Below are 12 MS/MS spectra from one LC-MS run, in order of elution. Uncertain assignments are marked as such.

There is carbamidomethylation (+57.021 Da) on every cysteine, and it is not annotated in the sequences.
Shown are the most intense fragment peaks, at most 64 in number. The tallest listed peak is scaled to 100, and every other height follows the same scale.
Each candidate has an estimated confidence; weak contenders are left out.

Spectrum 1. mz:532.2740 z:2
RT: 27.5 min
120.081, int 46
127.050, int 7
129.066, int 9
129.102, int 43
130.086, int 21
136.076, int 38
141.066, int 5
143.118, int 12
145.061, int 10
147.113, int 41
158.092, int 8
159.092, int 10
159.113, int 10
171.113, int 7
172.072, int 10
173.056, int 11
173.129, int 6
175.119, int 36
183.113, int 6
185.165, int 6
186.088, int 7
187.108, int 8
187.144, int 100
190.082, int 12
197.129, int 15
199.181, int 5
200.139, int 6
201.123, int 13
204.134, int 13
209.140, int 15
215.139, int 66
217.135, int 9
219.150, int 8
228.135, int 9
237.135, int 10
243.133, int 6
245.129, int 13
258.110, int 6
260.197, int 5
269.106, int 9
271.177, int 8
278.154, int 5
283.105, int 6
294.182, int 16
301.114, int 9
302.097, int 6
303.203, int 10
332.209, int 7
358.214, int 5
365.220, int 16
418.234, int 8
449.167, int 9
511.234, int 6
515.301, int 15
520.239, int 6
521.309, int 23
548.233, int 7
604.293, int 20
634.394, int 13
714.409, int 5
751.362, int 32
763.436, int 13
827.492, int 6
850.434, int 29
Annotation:
ion	m/z
immonium F	120.081
y1-H2O	129.102
y1	147.113
y5	521.309
y1-NH3	130.086
y3	365.220
y2	294.182
y6	634.394
y7	763.436
b2	173.056
a2	145.061
b3	301.114
GVA internal	228.135
b3-H2O	283.105
Rank 1: N[Deamidated]GQELGVAFK
Est. probability: 95%
Precursor error: -1.1 ppm
Explained intensity: 29%
Cleavages seen: 7 of 9
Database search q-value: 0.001
Measured neutral mass: 1062.533 Da
Order not shown by the fragments: N1-G2, G6-V7

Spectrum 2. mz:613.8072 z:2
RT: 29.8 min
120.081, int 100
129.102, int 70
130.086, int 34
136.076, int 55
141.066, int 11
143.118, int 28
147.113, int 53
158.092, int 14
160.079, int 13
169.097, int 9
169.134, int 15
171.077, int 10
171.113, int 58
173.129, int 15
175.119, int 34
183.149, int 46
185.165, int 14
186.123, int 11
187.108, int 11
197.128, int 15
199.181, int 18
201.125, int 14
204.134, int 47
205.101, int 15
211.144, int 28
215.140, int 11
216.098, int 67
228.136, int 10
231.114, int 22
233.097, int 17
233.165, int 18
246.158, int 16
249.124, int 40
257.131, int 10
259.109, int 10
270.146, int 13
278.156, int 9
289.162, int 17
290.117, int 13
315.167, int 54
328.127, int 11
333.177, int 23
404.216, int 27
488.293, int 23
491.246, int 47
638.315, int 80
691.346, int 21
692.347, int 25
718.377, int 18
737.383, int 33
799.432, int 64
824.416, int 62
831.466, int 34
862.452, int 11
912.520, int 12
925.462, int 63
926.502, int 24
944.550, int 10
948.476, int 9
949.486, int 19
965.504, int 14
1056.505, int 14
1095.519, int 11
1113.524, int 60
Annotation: none made
Rank 1: unassigned
Measured neutral mass: 1225.600 Da

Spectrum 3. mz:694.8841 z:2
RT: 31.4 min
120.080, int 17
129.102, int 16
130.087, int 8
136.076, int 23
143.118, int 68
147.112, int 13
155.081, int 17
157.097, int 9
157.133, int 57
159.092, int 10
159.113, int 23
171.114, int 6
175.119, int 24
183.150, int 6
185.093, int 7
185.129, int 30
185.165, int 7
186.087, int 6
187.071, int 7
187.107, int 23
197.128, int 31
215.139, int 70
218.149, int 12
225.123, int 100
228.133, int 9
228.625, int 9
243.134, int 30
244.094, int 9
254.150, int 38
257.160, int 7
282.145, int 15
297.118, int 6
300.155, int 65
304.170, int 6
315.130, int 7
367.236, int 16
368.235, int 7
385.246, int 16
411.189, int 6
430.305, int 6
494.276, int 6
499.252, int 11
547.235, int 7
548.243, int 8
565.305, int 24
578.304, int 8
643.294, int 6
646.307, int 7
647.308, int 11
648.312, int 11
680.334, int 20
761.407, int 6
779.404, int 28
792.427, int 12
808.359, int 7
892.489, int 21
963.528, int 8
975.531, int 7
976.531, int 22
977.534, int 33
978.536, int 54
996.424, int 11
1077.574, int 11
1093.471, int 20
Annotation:
ion	m/z
b2-H2O	225.123
a2	215.139
b3	300.155
b2	243.134
y1-H2O	129.102
b3-H2O	282.145
y1	147.112
y2	218.149
y1-NH3	130.087
y4	430.305
PSTEEV internal	643.294
Rank 1: ELGIPSTEEVLAK picked at isotope +3
Est. probability: 75%
Measured neutral mass: 1387.754 Da (M+3 peak)

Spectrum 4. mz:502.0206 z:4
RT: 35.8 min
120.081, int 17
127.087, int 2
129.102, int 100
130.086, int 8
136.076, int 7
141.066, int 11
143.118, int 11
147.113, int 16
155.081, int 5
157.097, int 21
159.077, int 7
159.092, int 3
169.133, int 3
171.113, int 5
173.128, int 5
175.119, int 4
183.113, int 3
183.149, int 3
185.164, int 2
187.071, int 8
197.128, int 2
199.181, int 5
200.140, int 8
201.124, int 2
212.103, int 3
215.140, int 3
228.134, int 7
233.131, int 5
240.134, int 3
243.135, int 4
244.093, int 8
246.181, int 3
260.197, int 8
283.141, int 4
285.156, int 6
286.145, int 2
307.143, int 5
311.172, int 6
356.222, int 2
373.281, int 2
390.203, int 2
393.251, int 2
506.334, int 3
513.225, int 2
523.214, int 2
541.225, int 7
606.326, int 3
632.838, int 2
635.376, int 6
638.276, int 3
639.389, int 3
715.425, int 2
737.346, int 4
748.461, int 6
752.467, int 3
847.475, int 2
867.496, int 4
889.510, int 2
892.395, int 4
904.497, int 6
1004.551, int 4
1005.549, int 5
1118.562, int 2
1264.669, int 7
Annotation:
ion	m/z
a2	129.102
b2	157.097
y1	147.113
VA-CO internal	143.118
a3	200.140
y1-NH3	130.086
AD internal	187.071
ADG internal	244.093
y2	260.197
AD-CO internal	159.077
immonium Y	136.076
y10	1264.669
b3	228.134
GLN internal	285.156
VA internal	171.113
y8 isotope	1005.549
y7	867.496
y8	1004.551
EI internal	243.135
y5	639.389
EI-CO internal	215.140
y6	752.467
y10 2+	632.838
y3	373.281
Rank 1: GVADGLNLPYHDIHEILK picked at isotope +1
Est. probability: 99%
Explained intensity: 62%
Cleavages seen: 10 of 17
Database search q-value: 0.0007
Measured neutral mass: 2004.053 Da (M+1 peak)
Order not shown by the fragments: G1-V2, D4-L8, P9-Y10, H14-E15

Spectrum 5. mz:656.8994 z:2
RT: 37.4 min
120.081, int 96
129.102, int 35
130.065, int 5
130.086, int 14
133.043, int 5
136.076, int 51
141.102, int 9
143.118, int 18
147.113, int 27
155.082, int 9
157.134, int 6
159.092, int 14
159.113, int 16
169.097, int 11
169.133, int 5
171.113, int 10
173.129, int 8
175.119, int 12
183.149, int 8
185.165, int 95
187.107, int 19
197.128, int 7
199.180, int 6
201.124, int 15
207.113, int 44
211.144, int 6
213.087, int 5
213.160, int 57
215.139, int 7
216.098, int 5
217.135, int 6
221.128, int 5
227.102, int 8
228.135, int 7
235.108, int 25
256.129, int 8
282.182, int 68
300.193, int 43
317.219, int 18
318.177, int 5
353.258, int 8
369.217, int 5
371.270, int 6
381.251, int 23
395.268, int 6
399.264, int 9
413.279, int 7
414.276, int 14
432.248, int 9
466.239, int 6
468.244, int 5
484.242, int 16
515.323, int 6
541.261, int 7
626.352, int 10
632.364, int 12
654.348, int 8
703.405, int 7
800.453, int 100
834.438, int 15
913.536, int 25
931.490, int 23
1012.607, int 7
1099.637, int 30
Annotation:
ion	m/z
y8	800.453
a2	185.165
b3-H2O	282.182
b2	213.160
b3	300.193
y1-H2O	129.102
y11	1099.637
y1	147.113
y9	913.536
b4-H2O	381.251
SV internal	187.107
GI-CO internal	143.118
y3	317.219
SV-CO internal	159.113
PASLD internal	484.242
LS internal	201.124
y1-NH3	130.086
y6	632.364
PA internal	169.097
GI internal	171.113
y4	432.248
PA-CO internal	141.102
b4	399.264
LS-CO internal	173.129
PAS internal	256.129
LP-CO internal	183.149
PASLDG internal	541.261
LSVL internal	413.279
y10	1012.607
y7	703.405
LP internal	211.144
LPAS internal	369.217
Rank 1: VLSVLPASLDGIK picked at isotope +1
Est. probability: 99%
Explained intensity: 63%
Cleavages seen: 9 of 12
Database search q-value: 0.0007
Measured neutral mass: 1311.784 Da (M+1 peak)
Order not shown by the fragments: V1-L2, S8-L9, G11-I12

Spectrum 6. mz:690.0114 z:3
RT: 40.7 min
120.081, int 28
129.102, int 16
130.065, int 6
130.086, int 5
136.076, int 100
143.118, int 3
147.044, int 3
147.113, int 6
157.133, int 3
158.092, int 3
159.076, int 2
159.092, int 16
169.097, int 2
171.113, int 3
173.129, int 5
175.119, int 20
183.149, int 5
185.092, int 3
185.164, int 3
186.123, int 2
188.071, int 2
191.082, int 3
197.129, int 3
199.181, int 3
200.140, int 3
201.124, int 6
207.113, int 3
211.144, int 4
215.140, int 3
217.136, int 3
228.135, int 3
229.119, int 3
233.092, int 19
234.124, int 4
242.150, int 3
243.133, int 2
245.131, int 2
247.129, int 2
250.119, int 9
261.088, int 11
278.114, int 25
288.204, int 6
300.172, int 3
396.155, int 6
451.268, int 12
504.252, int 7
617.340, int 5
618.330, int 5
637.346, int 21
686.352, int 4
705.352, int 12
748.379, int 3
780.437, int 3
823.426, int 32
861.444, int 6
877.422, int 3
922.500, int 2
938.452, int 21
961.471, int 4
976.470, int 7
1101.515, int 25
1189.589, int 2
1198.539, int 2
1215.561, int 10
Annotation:
ion	m/z
immonium F	120.081
y1	175.119
y4	504.252
y16 2+	976.470
y5	617.340
b5	618.330
a2	234.124
b8	961.471
y5-H2O 2+	300.172
y6	748.379
y7	877.422
y1-NH3	158.092
b10	1189.589
Rank 1: NFSIRVDEVEEMLTNNR picked at isotope +2
Est. probability: 85%
Explained intensity: 17%
Cleavages seen: 8 of 16
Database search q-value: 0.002
Measured neutral mass: 2067.012 Da (M+2 peak)
Order not shown by the fragments: F2-R5, V6-E8, V9-E10, T14-N16

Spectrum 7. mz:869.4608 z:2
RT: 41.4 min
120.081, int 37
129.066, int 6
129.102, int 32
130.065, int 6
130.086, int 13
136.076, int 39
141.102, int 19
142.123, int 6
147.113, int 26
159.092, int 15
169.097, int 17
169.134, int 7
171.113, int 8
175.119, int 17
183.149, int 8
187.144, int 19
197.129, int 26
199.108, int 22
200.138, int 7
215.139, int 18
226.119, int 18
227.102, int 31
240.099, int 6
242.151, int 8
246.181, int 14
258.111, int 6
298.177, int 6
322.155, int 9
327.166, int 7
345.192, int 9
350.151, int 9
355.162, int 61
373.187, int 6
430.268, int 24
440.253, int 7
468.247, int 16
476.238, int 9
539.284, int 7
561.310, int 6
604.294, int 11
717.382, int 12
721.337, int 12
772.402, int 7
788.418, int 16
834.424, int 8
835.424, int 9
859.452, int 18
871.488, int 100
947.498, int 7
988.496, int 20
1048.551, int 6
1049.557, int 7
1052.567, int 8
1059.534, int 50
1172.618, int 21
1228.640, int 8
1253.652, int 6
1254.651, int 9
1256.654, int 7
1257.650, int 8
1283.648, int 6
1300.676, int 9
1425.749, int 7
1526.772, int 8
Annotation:
ion	m/z
immonium F	120.081
y1-H2O	129.102
b2-H2O	197.129
y1	147.113
y4	430.268
a2	187.144
PAG internal	226.119
precursor-H2O 2+	859.452
b2	215.139
y2	246.181
y1-NH3	130.086
y6	721.337
y7 isotope	835.424
y7	834.424
y9 isotope	1049.557
y8	947.498
TPAG internal	327.166
y5	561.310
y9	1048.551
PAGF internal	373.187
b3-H2O	298.177
Rank 1: LTTPAGFTLICMPSVK picked at isotope +2
Est. probability: 99%
Explained intensity: 32%
Cleavages seen: 9 of 15
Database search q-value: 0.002
Measured neutral mass: 1736.907 Da (M+2 peak)
Order not shown by the fragments: L1-T2, T3-F7, P13-S14

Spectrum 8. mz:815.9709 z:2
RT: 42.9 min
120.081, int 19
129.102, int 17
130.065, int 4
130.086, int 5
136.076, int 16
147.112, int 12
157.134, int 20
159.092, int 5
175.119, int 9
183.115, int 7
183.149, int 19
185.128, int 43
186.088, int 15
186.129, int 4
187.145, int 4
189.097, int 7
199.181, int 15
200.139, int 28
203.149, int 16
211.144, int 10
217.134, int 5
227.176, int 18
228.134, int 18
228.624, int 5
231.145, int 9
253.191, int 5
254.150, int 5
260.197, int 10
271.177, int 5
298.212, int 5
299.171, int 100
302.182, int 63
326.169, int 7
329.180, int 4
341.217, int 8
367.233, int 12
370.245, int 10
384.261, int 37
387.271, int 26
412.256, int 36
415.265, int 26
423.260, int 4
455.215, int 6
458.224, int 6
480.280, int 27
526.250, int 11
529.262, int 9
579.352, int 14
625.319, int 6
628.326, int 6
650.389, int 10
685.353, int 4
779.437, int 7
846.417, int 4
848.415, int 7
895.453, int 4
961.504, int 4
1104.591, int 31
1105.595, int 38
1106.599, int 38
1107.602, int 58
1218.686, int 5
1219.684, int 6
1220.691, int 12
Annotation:
ion	m/z
b3	299.171
b2	185.128
y10 2nd isotope	1106.599
y10 isotope	1105.595
a4	384.261
b4	412.256
y10	1104.591
y4	480.280
a2	157.134
AVG internal	228.134
y1-H2O	129.102
immonium Y	136.076
y5	579.352
y1	147.112
PIDEA internal	526.250
y6	650.389
y2	260.197
NII internal	341.217
PID internal	326.169
y7	779.437
PIDE internal	455.215
PIDEAV internal	625.319
a3	271.177
y1-NH3	130.086
y3	423.260
Rank 1: LANIIPIDEAVGYLK picked at isotope +2
Est. probability: 99%
Explained intensity: 52%
Cleavages seen: 11 of 14
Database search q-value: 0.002
Measured neutral mass: 1629.927 Da (M+2 peak)
Order not shown by the fragments: L1-A2, P6-D8

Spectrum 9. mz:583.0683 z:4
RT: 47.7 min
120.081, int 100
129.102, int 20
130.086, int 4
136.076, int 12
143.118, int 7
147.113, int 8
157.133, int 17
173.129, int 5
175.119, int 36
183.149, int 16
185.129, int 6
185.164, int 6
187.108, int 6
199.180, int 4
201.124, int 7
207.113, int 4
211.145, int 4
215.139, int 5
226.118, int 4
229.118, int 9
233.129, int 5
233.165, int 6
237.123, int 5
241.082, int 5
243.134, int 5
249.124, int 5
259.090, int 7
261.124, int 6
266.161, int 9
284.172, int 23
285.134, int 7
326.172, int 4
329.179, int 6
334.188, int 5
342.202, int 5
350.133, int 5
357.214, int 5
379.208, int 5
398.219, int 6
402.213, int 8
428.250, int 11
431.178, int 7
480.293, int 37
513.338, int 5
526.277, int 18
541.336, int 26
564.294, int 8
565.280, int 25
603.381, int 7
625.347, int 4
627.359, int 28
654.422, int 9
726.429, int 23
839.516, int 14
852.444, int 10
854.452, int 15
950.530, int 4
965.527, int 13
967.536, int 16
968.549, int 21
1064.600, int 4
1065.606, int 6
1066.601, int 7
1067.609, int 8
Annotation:
ion	m/z
immonium F	120.081
y4	480.293
y5	627.359
b5	541.336
y2	284.172
y6	726.429
y8	968.549
y1-H2O	129.102
a2	157.133
y7	839.516
b4	428.250
y2-H2O	266.161
DI internal	229.118
b6	654.422
y1	147.113
EE internal	259.090
SDVE internal	431.178
DI-CO internal	201.124
b2	185.129
IE internal	243.134
FSD internal	350.133
LKD internal	357.214
IE-CO internal	215.139
EE-H2O internal	241.082
DII internal	342.202
a5	513.338
PVH internal	334.188
y1-NH3	130.086
Rank 1: ALKDIIEEFSDVEIVFPVHK picked at isotope +1
Est. probability: 99%
Explained intensity: 57%
Cleavages seen: 11 of 19
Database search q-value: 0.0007
Measured neutral mass: 2328.244 Da (M+1 peak)
Order not shown by the fragments: A1-L2, K3-D4, E7-V12, P17-V18

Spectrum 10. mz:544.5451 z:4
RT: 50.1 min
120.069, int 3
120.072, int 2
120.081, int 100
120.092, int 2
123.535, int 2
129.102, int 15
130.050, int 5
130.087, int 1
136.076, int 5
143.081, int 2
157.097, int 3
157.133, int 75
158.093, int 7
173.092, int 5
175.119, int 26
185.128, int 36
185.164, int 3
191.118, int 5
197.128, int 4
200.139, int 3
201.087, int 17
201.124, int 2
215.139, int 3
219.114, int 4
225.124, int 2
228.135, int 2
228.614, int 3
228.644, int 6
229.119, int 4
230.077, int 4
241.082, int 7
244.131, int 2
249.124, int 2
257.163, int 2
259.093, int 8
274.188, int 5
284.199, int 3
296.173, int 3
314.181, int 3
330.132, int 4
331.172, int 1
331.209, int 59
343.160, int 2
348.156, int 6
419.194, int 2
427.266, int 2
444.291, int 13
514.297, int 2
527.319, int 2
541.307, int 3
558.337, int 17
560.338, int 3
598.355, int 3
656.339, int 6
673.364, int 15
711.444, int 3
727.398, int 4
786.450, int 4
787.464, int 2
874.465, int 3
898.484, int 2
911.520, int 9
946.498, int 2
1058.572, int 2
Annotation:
ion	m/z
immonium F	120.081
a2	157.133
y3	331.209
b2	185.128
y1	175.119
y5	558.337
AE internal	201.087
y6	673.364
GV-CO internal	129.102
y4	444.291
b9	911.520
EE internal	259.093
EE-H2O internal	241.082
y1-NH3	158.093
y6-NH3	656.339
AEF internal	348.156
y2	274.188
AE-CO internal	173.092
FA-CO internal	191.118
FA internal	219.114
y7	786.450
AEE internal	330.132
DN internal	230.077
LD internal	229.119
GV internal	157.097
b3	284.199
b7	711.444
y5-NH3	541.307
NL-CO internal	200.139
y3-NH3	314.181
LD-CO internal	201.124
DK internal	244.131
y2-NH3	257.163
LDN internal	343.160
b5	527.319
NL internal	228.135
AAEF internal	419.194
y4-NH3	427.266
AA internal	143.081
Rank 1: ALVDKLAAEFAEELDNLGVR picked at isotope +2
Est. probability: 80%
Next best: AIVDKLAAEFAEELDNLGVR picked at isotope +2 - 15%
The sequence fits with Ile and with Leu.
Measured neutral mass: 2174.151 Da (M+2 peak)

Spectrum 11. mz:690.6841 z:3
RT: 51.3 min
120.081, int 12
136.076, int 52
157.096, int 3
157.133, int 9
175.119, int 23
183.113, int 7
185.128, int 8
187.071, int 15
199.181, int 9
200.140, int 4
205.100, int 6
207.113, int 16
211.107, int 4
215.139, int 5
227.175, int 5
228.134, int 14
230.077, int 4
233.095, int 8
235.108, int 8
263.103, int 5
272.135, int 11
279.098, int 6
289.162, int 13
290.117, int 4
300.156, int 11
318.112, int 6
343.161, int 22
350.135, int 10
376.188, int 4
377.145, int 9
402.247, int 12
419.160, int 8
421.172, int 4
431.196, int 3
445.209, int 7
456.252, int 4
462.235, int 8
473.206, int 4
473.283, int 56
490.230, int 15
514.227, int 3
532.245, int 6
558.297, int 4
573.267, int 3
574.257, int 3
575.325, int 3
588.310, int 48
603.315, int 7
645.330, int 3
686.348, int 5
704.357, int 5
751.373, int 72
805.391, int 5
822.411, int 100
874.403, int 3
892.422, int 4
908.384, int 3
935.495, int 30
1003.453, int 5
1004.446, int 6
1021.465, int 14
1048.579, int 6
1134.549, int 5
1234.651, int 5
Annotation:
ion	m/z
y7	822.411
y6	751.373
y4	473.283
immonium Y	136.076
y5	588.310
y8	935.495
y1	175.119
b3	343.161
AY-CO internal	207.113
GE internal	187.071
b4	490.230
b2	228.134
b9	1021.465
y2	289.162
immonium F	120.081
y3	402.247
GEL internal	300.156
y2-NH3	272.135
AYD internal	350.135
IA-CO internal	157.133
NDF internal	377.145
LI-CO internal	199.181
a4	462.235
TMGE internal	419.160
IA internal	185.128
AY internal	235.108
TM internal	233.095
b5	603.315
b9-NH3	1004.446
MGE internal	318.112
y9	1048.579
YD internal	279.098
TM-CO internal	205.100
b6	704.357
b9-H2O	1003.453
LI internal	227.175
IT internal	215.139
y7-NH3	805.391
y11	1234.651
DF internal	263.103
b10	1134.549
b6-H2O	686.348
AYDA internal	421.172
y4-NH3	456.252
ND internal	230.077
b2-NH3	211.107
y6 2+	376.188
b4-NH3	473.206
b8	892.422
TMG internal	290.117
a2	200.140
MGEL internal	431.196
Rank 1: LNDFITMGELIAYDALNR picked at isotope +1
Est. probability: 99%
Explained intensity: 94%
Cleavages seen: 16 of 17
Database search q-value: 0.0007
Measured neutral mass: 2069.030 Da (M+1 peak)
Order not shown by the fragments: L1-N2

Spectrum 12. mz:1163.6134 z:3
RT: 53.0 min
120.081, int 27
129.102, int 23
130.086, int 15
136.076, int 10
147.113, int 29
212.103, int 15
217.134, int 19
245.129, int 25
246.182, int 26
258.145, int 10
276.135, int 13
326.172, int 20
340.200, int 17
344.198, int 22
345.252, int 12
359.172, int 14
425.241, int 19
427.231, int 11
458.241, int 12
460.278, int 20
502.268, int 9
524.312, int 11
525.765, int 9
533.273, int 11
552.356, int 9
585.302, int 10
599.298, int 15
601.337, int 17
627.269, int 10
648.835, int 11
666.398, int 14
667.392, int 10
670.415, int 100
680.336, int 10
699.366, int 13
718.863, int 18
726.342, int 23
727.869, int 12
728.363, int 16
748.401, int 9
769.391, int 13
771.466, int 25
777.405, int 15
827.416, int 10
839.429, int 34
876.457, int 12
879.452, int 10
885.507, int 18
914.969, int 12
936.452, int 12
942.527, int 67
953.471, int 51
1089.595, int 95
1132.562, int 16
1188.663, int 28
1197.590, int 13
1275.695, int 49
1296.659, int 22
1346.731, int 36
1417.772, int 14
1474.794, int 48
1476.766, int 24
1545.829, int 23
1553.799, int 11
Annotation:
ion	m/z
y6	670.415
y10	1089.595
y9	942.527
b9	953.471
y12	1275.695
y15	1474.794
y13	1346.731
b8	839.429
y1	147.113
y11	1188.663
immonium F	120.081
y2	246.182
y7	771.466
PF internal	245.129
y16	1545.829
y1-H2O	129.102
b7	726.342
PFV internal	344.198
b12	1296.659
PLD internal	326.172
y4	460.278
PF-CO internal	217.134
PLDV internal	425.241
b14-H2O 2+	718.863
y8	885.507
PFVTGV internal	601.337
PNK internal	340.200
PN internal	212.103
y1-NH3	130.086
b15 2+	777.405
b11 2+	599.298
NPF internal	359.172
y14	1417.772
PNKVIN internal	666.398
b11	1197.590
FGA internal	276.135
b18 2+	914.969
b14 2+	727.869
y3	345.252
NPFV internal	458.241
b9-NH3	936.452
b12 2+	648.835
PLDVV internal	524.312
b15	1553.799
VTG internal	258.145
b6	627.269
b17 2+	879.452
PFVTG internal	502.268
b10 2+	525.765
PNKVI internal	552.356
Rank 1: GDDPNKVINPFVTGVFGALAGAASVFGNTPLDVVK picked at isotope +2
Est. probability: 99%
Explained intensity: 87%
Cleavages seen: 26 of 34
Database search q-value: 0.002
Measured neutral mass: 3487.818 Da (M+2 peak)
Order not shown by the fragments: G1-K6, T13-G14, F16-G17, P30-L31

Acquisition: Peptides were produced with trypsin as the protease. The instrument was Q Exactive HF, and the fragmentation method was HCD.